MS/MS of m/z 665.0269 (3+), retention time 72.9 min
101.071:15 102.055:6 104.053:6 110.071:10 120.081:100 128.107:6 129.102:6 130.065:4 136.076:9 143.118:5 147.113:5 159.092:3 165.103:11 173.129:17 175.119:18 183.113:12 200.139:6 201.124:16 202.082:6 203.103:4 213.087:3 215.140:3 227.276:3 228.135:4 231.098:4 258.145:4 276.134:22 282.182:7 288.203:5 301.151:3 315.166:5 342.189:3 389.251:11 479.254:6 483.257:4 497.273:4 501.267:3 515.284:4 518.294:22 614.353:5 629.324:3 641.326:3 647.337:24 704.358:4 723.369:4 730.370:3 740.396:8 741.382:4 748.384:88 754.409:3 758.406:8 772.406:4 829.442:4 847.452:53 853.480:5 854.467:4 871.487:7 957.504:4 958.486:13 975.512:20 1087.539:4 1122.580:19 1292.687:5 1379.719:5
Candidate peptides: {"VTVSNLSGIFQVTEETIR": 0.99}
Modifications: none
Precursor mass error: +3.1 ppm
Intensity explained: 86%
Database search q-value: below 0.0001
Assigned peaks: imm F at 120.081, y6 at 748.384, y7 at 847.452, y5 at 647.337, int(FQ) at 276.134, y4 at 518.294, y8 at 975.512, y9 at 1122.580, y1 at 175.119, a2 at 173.129, b2 at 201.124, imm Q at 101.071, y8-NH3 at 958.486, b2-H2O at 183.113, y3 at 389.251, b8 at 758.406, b8-H2O at 740.396, b3-H2O at 282.182, b9 at 871.487, y8-H2O^2 at 479.254, int(NL-CO) at 200.139, int(SN) at 202.082, imm E at 102.055, y2 at 288.203, y5-H2O^2 at 315.166, y12 at 1379.719, b9-H2O at 853.480, y11 at 1292.687, b6 at 614.353, b8-NH3 at 741.382, int(TE) at 231.098, b9-NH3 at 854.467, int(TE-CO) at 203.103, int(NL) at 228.135, y8-H2O at 957.504, int(LSG) at 258.145, b5-H2O at 483.257, y7-H2O at 829.442, int(VSN) at 301.151, b5 at 501.267, y5-H2O at 629.324, y6-H2O at 730.370, int(TI) at 215.140, int(TE-H2O) at 213.087

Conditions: Cleaved with trypsin. Fragmentation by HCD.